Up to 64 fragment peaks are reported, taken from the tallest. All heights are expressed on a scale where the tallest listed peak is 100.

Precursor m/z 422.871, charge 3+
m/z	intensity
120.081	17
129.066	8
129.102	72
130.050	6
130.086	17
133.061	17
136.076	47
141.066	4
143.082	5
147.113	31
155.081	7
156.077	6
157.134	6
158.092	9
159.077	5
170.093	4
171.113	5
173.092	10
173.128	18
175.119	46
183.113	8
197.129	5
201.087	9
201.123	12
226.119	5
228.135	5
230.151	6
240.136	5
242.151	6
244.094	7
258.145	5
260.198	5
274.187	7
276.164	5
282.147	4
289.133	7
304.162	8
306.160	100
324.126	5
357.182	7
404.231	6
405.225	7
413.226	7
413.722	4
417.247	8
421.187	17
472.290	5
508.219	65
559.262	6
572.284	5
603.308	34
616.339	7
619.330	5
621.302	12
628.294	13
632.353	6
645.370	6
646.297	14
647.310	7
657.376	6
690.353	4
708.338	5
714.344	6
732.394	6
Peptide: TKAEESLSDMR
ID confidence: secure
Modified residues: none
Calculated mass: 1265.5922 Da
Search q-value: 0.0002
Annotated peaks: 306.16 -> y2, 508.22 -> y4, 175.12 -> y1, 421.19 -> y3, 628.29 -> b6-H2O, 621.30 -> y5, 158.09 -> y1-NH3, 289.13 -> y2-NH3, 230.15 -> b2, 708.34 -> y6

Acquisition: The sample: strain: H9c2. Digestion of the proteins employed trypsin. Fragmentation: HCD.